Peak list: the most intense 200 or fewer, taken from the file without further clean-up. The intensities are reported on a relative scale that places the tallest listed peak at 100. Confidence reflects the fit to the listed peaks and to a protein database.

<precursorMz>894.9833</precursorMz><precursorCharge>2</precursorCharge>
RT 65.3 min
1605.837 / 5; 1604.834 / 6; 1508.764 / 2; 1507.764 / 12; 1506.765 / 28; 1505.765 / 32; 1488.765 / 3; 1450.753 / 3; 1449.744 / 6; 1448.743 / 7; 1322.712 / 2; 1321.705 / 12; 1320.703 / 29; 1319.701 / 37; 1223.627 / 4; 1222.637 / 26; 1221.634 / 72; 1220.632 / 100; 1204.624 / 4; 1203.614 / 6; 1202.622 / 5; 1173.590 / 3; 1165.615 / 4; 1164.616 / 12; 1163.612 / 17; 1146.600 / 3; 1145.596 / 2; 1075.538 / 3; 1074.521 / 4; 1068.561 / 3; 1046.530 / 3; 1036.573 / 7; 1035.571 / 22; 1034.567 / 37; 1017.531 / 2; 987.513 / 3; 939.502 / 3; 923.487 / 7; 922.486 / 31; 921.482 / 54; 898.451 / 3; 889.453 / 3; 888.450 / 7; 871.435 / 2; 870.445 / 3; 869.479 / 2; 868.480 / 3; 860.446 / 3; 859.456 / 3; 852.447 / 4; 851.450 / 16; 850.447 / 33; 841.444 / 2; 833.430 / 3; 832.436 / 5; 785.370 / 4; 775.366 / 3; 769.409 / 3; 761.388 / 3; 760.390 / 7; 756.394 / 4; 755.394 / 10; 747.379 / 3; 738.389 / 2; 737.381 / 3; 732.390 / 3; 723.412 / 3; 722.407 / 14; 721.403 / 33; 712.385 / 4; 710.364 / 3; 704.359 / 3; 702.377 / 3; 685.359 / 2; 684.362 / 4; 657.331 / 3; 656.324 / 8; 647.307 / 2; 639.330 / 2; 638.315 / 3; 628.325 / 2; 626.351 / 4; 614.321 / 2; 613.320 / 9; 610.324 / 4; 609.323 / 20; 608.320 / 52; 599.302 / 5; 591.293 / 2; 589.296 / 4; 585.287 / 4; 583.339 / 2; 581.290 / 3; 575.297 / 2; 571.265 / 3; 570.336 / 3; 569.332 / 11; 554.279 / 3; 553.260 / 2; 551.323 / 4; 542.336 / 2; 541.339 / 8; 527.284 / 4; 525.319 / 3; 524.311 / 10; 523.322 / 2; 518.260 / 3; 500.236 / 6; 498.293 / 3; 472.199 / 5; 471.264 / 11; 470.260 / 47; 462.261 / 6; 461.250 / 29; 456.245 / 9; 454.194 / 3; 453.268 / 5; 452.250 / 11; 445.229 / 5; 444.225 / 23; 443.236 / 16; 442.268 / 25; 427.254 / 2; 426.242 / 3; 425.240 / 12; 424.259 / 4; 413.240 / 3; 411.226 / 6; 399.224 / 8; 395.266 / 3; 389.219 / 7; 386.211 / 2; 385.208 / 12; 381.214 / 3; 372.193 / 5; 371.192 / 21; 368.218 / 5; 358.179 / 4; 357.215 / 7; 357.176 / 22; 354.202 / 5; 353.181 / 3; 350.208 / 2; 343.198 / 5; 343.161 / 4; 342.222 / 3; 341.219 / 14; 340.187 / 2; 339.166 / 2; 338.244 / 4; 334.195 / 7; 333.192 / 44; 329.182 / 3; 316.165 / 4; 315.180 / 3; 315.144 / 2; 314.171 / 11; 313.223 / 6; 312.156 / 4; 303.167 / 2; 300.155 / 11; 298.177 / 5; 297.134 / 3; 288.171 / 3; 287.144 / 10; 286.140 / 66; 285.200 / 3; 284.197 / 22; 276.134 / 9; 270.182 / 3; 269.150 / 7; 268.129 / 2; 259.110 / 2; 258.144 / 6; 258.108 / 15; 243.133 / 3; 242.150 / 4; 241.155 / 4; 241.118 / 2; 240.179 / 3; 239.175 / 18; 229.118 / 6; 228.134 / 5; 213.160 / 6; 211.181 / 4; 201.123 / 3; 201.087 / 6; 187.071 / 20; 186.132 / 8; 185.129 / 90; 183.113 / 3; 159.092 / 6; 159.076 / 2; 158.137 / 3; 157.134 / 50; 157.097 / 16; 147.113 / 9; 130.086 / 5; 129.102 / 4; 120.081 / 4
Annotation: y1 = 147.11 | y2 = 333.19 | y3 = 461.25 | y4 = 608.32 | y5 = 721.40 | y6 = 850.45 | y7 = 921.48 | y8 = 1034.57 | y9 = 1163.61 | y10 = 1220.63 | y11 = 1319.70 | y12 = 1448.74 | y13 = 1505.77 | y14 = 1604.83 | y15 2+ = 859.46 | b2 = 185.13 | b3 = 284.20 | b4 = 341.22 | b5 = 470.26 | b6 = 569.33 | b7 = 626.35 | b8 = 755.39 | b9 = 868.48 | b11 = 1068.56 | y1-H2O = 129.10 | y1-NH3 = 130.09 | y2-H2O = 315.18 | y2-NH3 = 316.17 | y3-NH3 = 444.23 | y4-NH3 = 591.29 | y6-H2O = 832.44 | y9-H2O = 1145.60 | y10-H2O = 1202.62 | y10-NH3 = 1203.61 | b5-H2O = 452.25 | b6-H2O = 551.32 | b8-H2O = 737.38 | a2 = 157.13 | a4 = 313.22 | a5 = 442.27 | int VG = 157.10 | int GE-CO = 159.08 | int GE = 187.07 | int AE = 201.09 | int EV-CO = 201.12 | int LV = 213.16 | int EV = 229.12 | int EL = 243.13 | int VGE-H2O = 268.13 | int LVG = 270.18 | int FQ = 276.13 | int VGE = 286.14 | int GEL = 300.16 | int ELA = 314.17 | int QW = 315.14 | int GEVG = 343.16 | int GELA = 371.19 | int VGEV = 385.21 | int LFQ = 389.22 | int LVGE = 399.22 | int LAEL = 427.25 | int ELFQ = 518.26 | int LFQW = 575.30 | imm. F = 120.08 | imm. W = 159.09 | a2 M+1 = 158.14 | b2 M+1 = 186.13 | b3 M+1 = 285.20 | int VGE M+1 = 287.14 | y2 M+1 = 334.20 | b4 M+1 = 342.22 | int GELA M+1 = 372.19 | int VGEV M+1 = 386.21 | y3-NH3 M+1 = 445.23 | b5 M+1 = 471.26 | b6 M+1 = 570.34 | y4 M+1 = 609.32 | y4 M+2 = 610.32 | y5 M+1 = 722.41 | y5 M+2 = 723.41 | b8-H2O M+1 = 738.39 | b8 M+1 = 756.39 | y6 M+1 = 851.45 | y6 M+2 = 852.45 | b9 M+1 = 869.48 | y7 M+1 = 922.49 | y7 M+2 = 923.49 | y8 M+1 = 1035.57 | y8 M+2 = 1036.57 | y9-H2O M+1 = 1146.60 | y9 M+1 = 1164.62 | y9 M+2 = 1165.62 | y10-NH3 M+1 = 1204.62 | y10 M+1 = 1221.63 | y10 M+2 = 1222.64 | y11 M+1 = 1320.70 | y11 M+2 = 1321.71 | y11 M+3 = 1322.71 | y12 M+1 = 1449.74 | y12 M+2 = 1450.75 | y13 M+1 = 1506.77 | y13 M+2 = 1507.76 | y13 M+3 = 1508.76 | y14 M+1 = 1605.84
Proposed sequence: ALVGEVGELAELFQWK
Confidence: confident
Elemental formula: C84H129N19O24; Bond coverage: 15 of 15; Protein match: dCTP pyrophosphatase 1 (DCTPP1, Q9H773); Protein positions: 59-74; Species: Homo sapiens; Measured neutral mass: 1787.952 Da; Order taken from the database: none

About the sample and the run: Species sampled: Homo sapiens. Fragmentation technique: HCD.